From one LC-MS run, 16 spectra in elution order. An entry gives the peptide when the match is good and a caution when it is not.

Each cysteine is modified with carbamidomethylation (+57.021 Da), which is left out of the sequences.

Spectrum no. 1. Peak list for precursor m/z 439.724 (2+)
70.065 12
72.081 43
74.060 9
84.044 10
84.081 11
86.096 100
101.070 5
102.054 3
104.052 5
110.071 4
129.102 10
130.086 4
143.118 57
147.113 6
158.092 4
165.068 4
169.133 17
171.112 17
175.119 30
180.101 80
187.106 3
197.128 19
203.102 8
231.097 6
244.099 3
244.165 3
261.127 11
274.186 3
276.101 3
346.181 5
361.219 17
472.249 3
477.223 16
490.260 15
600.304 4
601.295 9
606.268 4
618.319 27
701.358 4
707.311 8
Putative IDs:
1. LM[Oxidation]QESVR, 0.99
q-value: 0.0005; Precursor neutral mass: 877.433 Da
Peak identities:
175.119 y1+
274.186 y2+
361.219 y3+
490.260 y4+
618.319 y5+
261.127 b2+
158.092 y1-NH3+
472.249 y4-H2O+
600.304 y5-H2O+
601.295 y5-NH3+
701.358 y6-CH4SO+
197.128 b2-CH4SO+
187.106 internal SV
276.101 internal M[Oxidation]Q
72.081 imm. V
84.044 imm. E-H2O
86.096 imm. L/I
101.070 imm. Q
102.054 imm. E
104.052 imm. M

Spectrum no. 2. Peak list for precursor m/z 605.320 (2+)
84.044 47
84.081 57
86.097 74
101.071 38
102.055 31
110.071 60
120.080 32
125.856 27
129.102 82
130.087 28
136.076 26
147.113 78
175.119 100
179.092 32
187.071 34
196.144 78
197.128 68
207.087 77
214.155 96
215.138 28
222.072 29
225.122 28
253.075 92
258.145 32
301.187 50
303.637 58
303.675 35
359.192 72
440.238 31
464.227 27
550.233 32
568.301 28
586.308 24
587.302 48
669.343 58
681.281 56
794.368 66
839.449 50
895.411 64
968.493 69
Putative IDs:
1. QIEGLTQHQR, 0.99
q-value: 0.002; Precursor neutral mass: 1208.625 Da
Peak identities:
175.119 y1+
440.238 y3+
568.301 y4+
669.343 y5+
839.449 y7+
968.493 y8+
225.122 b2-NH3+
101.071 a1+
214.155 a2+
84.044 imm. E-H2O
86.097 imm. L/I
102.055 imm. E
110.071 imm. H

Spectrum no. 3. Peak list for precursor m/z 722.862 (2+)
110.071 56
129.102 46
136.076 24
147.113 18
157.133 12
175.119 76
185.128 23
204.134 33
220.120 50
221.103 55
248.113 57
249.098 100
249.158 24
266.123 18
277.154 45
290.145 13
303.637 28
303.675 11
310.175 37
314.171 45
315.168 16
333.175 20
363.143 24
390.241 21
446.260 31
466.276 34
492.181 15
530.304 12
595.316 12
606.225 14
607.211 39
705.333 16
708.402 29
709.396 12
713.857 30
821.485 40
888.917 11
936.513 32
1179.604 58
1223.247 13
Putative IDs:
1. QHNEDILEYKR, 0.99
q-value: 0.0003; Precursor neutral mass: 1443.709 Da
Peak identities:
175.119 y1+
466.276 y3+
595.316 y4+
708.402 y5+
821.485 y6+
936.513 y7+
1179.604 y9+
266.123 b2+
248.113 b2-H2O+
249.098 b2-NH3+
363.143 b3-NH3+
492.181 b4-NH3+
606.225 b5-H2O+
607.211 b5-NH3+
713.857 precursor-H2O++
110.071 imm. H
136.076 imm. Y

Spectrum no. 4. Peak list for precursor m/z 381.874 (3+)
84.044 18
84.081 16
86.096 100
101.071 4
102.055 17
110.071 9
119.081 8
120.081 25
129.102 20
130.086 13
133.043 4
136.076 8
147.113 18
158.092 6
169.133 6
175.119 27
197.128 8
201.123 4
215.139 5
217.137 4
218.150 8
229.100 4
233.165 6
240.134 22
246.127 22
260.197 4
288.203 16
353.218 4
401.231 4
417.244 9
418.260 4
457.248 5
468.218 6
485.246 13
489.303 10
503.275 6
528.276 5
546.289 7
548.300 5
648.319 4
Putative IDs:
1. QRAELEELR, 0.98
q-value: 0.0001; Precursor neutral mass: 1142.600 Da
Peak identities:
175.119 y1+
288.203 y2+
417.244 y3+
546.289 y4+
485.246 b4+
158.092 y1-NH3+
528.276 y4-H2O+
468.218 b4-NH3+
101.071 a1+
457.248 a4+
84.044 imm. E-H2O
86.096 imm. L/I
102.055 imm. E

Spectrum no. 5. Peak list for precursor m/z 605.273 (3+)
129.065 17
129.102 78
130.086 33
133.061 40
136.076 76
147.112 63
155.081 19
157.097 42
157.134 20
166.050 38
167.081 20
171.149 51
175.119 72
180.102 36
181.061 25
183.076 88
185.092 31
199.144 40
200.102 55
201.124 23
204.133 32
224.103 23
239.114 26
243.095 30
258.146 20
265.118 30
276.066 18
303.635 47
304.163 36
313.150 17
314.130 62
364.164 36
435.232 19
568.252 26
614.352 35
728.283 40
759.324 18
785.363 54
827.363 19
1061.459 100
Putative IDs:
1. AQPSGPSQPHVCGFCGK, 0.99
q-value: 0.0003; Precursor neutral mass: 1812.797 Da
Peak identities:
147.112 y1+
204.133 y2+
364.164 y3+
568.252 y5+
728.283 y6+
1061.459 y9+
200.102 b2+
129.102 y1-H2O+
130.086 y1-NH3+
183.076 b2-NH3+
313.150 internal QPS

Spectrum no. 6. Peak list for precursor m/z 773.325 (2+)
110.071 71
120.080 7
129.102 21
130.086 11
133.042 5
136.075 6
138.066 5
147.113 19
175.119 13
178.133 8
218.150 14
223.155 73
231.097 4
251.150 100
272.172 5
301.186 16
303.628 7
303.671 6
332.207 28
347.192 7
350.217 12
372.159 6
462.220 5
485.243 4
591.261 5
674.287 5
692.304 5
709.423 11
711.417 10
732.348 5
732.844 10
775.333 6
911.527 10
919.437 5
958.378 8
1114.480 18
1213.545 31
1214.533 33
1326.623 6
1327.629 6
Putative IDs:
1. SDCSLFM[Oxidation]FGSHNK, 0.60
Precursor neutral mass: 1544.635 Da
Peak identities:
147.113 y1+
485.243 y4+
129.102 y1-H2O+
130.086 y1-NH3+
919.437 y8-CH4SO+
110.071 imm. H
120.080 imm. F
133.042 imm. C(cam)

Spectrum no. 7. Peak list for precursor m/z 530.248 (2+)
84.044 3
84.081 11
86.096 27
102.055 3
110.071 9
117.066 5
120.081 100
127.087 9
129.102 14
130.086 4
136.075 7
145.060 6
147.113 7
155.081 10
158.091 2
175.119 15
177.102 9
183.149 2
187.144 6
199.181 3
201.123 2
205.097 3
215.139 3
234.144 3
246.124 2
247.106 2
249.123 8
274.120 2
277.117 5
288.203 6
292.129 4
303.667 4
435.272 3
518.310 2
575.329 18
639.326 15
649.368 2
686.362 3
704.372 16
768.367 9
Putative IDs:
1. SGFEGM[Oxidation]FIR, 0.99
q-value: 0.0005; Precursor neutral mass: 1058.481 Da
Peak identities:
175.119 y1+
288.203 y2+
435.272 y3+
639.326 y5+
768.367 y6+
145.060 b2+
292.129 b3+
158.091 y1-NH3+
518.310 y4-CH4SO+
575.329 y5-CH4SO+
704.372 y6-CH4SO+
274.120 b3-H2O+
117.066 a2+
177.102 internal GF-CO
205.097 internal GF
249.123 internal FE-CO
277.117 internal FE
84.044 imm. E-H2O
86.096 imm. L/I
102.055 imm. E
120.081 imm. F

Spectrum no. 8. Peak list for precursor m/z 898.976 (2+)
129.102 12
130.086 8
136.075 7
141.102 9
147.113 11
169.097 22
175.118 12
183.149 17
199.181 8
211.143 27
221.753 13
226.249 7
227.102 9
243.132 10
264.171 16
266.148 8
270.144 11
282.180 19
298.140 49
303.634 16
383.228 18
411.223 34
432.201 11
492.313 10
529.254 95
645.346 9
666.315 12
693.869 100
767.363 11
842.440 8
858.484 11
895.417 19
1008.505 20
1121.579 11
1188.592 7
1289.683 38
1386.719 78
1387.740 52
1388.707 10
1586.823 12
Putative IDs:
1. LPAEPPALLQTHPPCR, 0.99
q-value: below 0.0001; Precursor neutral mass: 1795.937 Da
Peak identities:
175.118 y1+
432.201 y3+
529.254 y4+
666.315 y5+
767.363 y6+
895.417 y7+
1008.505 y8+
1121.579 y9+
1289.683 y11+
645.346 y11++
1386.719 y12+
693.869 y12++
1586.823 y14+
842.440 y15++
211.143 b2+
282.180 b3+
411.223 b4+
264.171 b3-H2O+
183.149 a2+
383.228 a4+
141.102 internal PA-CO
169.097 internal PA
227.102 internal EP
266.148 internal PPA
298.140 internal PAE

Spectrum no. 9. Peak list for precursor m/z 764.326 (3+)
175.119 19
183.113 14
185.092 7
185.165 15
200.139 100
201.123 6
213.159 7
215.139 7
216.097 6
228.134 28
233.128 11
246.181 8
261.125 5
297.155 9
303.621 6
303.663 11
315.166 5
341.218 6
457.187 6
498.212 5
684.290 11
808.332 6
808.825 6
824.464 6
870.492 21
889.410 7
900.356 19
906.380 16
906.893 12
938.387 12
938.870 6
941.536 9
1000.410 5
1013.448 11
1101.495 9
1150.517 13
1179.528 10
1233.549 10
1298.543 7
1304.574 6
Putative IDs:
1. NISTPYSCAM[Oxidation]HLSEWYCR, 0.99
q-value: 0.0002; Precursor neutral mass: 2289.956 Da
Peak identities:
175.119 y1+
498.212 y3+
684.290 y4+
900.356 y6+
1013.448 y7+
1150.517 y8+
808.332 y12++
938.387 y14++
228.134 b2+
315.166 b3+
1233.549 y9-CH4SO+
1304.574 y10-CH4SO+
906.380 y14-CH4SO++
297.155 b3-H2O+
200.139 a2+
183.113 internal IS-H2O
201.123 internal IS
233.128 internal PY-CO
261.125 internal PY

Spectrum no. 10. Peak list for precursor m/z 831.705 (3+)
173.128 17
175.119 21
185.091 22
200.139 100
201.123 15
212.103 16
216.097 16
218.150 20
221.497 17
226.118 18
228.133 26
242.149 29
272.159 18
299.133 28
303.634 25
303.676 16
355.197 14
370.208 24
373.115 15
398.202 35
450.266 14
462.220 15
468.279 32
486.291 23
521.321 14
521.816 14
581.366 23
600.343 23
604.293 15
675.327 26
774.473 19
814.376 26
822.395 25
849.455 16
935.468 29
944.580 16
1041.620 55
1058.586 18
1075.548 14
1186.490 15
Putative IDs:
1. SPNVPGDFPDCPAGM[Oxidation]LFAEEQAK, 0.90
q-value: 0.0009; Precursor neutral mass: 2492.093 Da
Peak identities:
218.150 y2+
604.293 y5+
675.327 y6+
822.395 y7+
935.468 y8+
185.091 b2+
299.133 b3+
398.202 b4+
814.376 b8+
1186.490 b11+
200.139 y2-H2O+
201.123 y2-NH3+
370.208 a4+
226.118 internal PAG
373.115 internal PDC

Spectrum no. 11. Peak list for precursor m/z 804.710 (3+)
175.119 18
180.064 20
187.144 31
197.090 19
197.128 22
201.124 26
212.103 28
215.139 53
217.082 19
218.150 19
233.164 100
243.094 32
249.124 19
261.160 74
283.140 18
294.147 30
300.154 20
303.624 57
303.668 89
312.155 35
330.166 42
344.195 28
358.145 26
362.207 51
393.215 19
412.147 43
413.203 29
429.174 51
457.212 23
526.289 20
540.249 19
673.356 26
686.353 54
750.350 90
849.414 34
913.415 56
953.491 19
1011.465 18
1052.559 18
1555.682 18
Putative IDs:
1. FISGSM[Oxidation]AGATAQTFIYPMEVM[Oxidation]K, 0.60
Precursor neutral mass: 2411.108 Da
Peak identities:
294.147 y2+
393.215 y3+
750.350 y6+
913.415 y7+
457.212 y7++
261.160 b2+
686.353 y6-CH4SO+
849.414 y7-CH4SO+
233.164 a2+
344.195 internal TFI-H2O
358.145 internal PME
362.207 internal TFI

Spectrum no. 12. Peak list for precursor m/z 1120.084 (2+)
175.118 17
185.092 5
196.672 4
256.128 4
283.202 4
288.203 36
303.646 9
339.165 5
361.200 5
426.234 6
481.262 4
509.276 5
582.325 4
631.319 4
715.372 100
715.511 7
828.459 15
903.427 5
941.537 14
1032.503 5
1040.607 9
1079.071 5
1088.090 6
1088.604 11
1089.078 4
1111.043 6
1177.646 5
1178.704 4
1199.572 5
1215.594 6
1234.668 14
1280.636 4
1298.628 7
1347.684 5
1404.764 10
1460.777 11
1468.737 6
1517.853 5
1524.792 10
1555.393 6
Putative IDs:
1. EIGGLGMLSM[Oxidation]GHVLIPQSDLR, 0.40
2. ELGGLGMLSM[Oxidation]GHVLIPQSDLR, 0.40
I/L variants: identical fragment masses.
Precursor neutral mass: 2238.153 Da
Peak identities, assuming the first:
175.118 y1+
288.203 y2+
715.372 y6+
828.459 y7+
941.537 y8+
1040.607 y9+
1177.646 y10+
1234.668 y11+
1468.737 y13+
1199.572 b12+
1298.628 b13+
1524.792 b15+
1404.764 y13-CH4SO+
339.165 b4-H2O+
509.276 b6-H2O+
1280.636 b13-H2O+
426.234 internal IPQS

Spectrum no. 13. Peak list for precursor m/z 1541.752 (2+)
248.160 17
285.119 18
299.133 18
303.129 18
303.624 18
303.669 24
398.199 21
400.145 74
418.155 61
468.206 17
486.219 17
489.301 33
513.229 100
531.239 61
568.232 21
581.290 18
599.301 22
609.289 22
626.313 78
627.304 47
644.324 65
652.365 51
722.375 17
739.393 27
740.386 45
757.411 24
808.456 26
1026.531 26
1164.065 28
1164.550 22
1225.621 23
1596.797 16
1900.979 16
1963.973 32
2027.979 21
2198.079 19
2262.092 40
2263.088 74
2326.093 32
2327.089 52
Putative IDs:
1. DSNTILLPSNPGDVTSM[Oxidation]VAQAM[Oxidation]GVYGALTK, 0.90
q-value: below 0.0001; Precursor neutral mass: 3081.489 Da
Peak identities:
248.160 y2+
489.301 y5+
652.365 y6+
808.456 y8+
1026.531 y10+
1225.621 y12+
2027.979 y20+
2326.093 y23+
418.155 b4+
531.239 b5+
644.324 b6+
757.411 b7+
1963.973 y20-CH4SO+
2262.092 y23-CH4SO+
400.145 b4-H2O+
513.229 b5-H2O+
626.313 b6-H2O+
627.304 b6-NH3+
739.393 b7-H2O+
740.386 b7-NH3+
285.119 internal SNT-H2O
299.133 internal PSN
303.129 internal SNT
568.232 internal PSNPGD
2263.088 y23-CH4SO+ M+1
2327.089 y23+ M+1

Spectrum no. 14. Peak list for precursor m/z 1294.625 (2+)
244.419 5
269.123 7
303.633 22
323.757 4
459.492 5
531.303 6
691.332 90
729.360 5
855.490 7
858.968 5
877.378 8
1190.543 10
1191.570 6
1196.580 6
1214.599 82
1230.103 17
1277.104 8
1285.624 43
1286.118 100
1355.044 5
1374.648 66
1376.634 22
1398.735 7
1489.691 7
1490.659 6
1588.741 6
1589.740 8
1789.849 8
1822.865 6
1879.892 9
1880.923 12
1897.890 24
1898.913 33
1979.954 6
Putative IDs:
1. ERESLNASIVDAINQAADCWGIR, 0.90
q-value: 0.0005; Precursor neutral mass: 2587.235 Da
Peak identities:
531.303 y4+
691.332 y5+
1190.543 y10+
1374.648 y12+
1489.691 y13+
1588.741 y14+
1230.103 y22++
729.360 b6+
1214.599 b11+
1285.624 b12+
1398.735 b13+
1897.890 b18+
269.123 b2-NH3+
1196.580 b11-H2O+
1879.892 b18-H2O+
1880.923 b18-NH3+
1286.118 precursor-NH3++
1589.740 y14+ M+1

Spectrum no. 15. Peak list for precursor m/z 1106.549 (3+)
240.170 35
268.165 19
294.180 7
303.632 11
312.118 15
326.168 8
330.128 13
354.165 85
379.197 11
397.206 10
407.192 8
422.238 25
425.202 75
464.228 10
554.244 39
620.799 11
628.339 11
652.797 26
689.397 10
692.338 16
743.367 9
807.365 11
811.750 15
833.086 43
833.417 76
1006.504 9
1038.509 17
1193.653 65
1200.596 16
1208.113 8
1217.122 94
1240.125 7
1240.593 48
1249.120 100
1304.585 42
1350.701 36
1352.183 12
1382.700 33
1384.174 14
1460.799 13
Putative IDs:
1. [Gln->pyro-Glu]-QLEAEPGLPPVQPVFITVDPERDDVEAM[Oxidation]AR, 0.90
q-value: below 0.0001; Precursor neutral mass: 3316.625 Da
Peak identities:
464.228 y4+
692.338 y6+
807.365 y7+
1304.585 y11+
652.797 y11++
1038.509 y18++
1200.596 y21++
1249.120 y22++
1382.700 y25++
354.165 b3+
425.202 b4+
554.244 b5+
628.339 y6-CH4SO+
743.367 y7-CH4SO+
1240.593 y11-CH4SO+
620.799 y11-CH4SO++
1006.504 y18-CH4SO++
1217.122 y22-CH4SO++
1240.125 y22-H2O++
1350.701 y25-CH4SO++
407.192 b4-H2O+
326.168 a3+
397.206 a4+
268.165 internal PGL
294.180 internal PPV
312.118 internal EAE-H2O
330.128 internal EAE
422.238 internal PPVQ

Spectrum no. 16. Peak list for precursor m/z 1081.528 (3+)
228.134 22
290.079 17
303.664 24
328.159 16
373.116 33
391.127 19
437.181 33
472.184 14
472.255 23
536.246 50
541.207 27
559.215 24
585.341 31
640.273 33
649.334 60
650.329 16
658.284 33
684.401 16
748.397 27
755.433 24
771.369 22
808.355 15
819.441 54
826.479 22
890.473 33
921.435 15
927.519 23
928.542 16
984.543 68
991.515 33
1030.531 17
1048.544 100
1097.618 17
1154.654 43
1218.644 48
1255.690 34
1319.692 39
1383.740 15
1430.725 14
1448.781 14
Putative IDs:
1. SVCETVLM[Oxidation]DFDALVQAQTGLGTAAVIVM[Oxidation]DR, 0.90
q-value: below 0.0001; Precursor neutral mass: 3241.562 Da
Peak identities:
437.181 y3+
536.246 y4+
649.334 y5+
748.397 y6+
819.441 y7+
890.473 y8+
991.515 y9+
1048.544 y10+
1218.644 y12+
1319.692 y13+
684.401 y6-CH4SO+
755.433 y7-CH4SO+
826.479 y8-CH4SO+
927.519 y9-CH4SO+
984.543 y10-CH4SO+
1030.531 y10-H2O+
1154.654 y12-CH4SO+
1255.690 y13-CH4SO+
1430.725 y14-NH3+
559.215 b5-H2O+
658.284 b6-H2O+
771.369 b7-H2O+
228.134 internal VQ
290.079 internal CE
328.159 internal QAQ
373.116 internal CET-H2O
391.127 internal CET

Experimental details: Organisms in this study: Caenorhabditis elegans and Homo sapiens. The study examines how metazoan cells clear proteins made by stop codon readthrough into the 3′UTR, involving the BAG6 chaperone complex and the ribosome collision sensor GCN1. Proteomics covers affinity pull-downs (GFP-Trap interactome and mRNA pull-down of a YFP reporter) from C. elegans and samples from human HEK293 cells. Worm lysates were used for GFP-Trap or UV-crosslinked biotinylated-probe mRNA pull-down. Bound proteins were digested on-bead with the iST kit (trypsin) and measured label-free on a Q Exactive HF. The digesting enzyme was trypsin. Run on Q Exactive HF, fragmented with HCD.